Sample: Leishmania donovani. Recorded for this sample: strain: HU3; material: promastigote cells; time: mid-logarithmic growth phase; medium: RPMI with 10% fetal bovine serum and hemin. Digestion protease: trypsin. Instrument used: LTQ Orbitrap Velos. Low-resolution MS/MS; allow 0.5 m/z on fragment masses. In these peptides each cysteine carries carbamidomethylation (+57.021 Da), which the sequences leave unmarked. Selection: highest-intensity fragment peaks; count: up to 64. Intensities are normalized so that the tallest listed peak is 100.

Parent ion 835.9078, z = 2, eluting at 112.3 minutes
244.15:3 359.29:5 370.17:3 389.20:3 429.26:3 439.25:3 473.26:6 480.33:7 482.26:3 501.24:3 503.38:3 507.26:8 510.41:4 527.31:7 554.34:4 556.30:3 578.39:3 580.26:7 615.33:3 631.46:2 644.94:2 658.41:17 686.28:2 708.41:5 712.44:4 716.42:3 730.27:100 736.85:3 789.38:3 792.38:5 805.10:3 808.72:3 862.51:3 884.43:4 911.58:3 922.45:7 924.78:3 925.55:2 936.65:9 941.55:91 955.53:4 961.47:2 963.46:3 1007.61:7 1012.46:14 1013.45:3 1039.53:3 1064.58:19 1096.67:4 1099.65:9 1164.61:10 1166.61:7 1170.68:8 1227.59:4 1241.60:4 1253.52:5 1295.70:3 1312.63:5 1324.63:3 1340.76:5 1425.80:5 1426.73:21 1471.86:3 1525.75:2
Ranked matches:
- AAMGVAASGYDVACISK [good, 90%]
Mods: only the fixed ones
Calculated monoisotopic mass: 1669.7804 Da
Precursor mass error: +12.4 ppm
Share of listed intensity explained: 18%
Bonds covered: 10 of 16
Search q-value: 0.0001
Observed mass: 1669.801 Da
Fragment annotation:
| m/z | ion |
|---|---|
| 473.26 | a6 |
| 501.24 | b6 |
| 507.26 | y4 |
| 554.34 | b7-H2O |
| 578.39 | y5 |
| 631.46 | a8 |
| 716.42 | b9 |
| 792.38 | y7 |
| 955.53 | y8 |
| 1012.46 | y9 |
| 1013.45 | y9 M+1 |
| 1099.65 | y10 |
| 1164.61 | b13 |
| 1170.68 | y11 |
| 1241.60 | y12 |
| 1324.63 | b14 |
| 1340.76 | y13 |